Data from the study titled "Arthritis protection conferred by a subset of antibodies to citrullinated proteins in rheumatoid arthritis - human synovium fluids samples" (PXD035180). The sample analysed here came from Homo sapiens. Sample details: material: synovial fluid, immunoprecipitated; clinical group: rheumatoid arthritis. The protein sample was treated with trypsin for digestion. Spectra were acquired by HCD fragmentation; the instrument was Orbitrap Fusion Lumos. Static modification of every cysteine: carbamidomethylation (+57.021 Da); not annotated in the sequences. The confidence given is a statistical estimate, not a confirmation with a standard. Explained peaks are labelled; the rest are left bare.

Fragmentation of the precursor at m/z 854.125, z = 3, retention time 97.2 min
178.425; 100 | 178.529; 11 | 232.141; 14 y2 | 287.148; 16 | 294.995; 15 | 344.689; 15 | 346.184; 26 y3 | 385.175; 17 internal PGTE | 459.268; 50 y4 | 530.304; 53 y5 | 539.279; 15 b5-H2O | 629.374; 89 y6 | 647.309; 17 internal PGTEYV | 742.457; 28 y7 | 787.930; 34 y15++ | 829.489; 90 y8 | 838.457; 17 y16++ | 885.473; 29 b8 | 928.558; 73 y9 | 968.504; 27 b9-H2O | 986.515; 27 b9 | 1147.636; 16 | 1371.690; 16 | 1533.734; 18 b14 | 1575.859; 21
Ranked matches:
- NS(fo)ITLTNLTPGTEYVVSIVALNGR 20%
- NSIT(fo)LTNLTPGTEYVVSIVALNGR 10%
The doubt is over which residue is modified.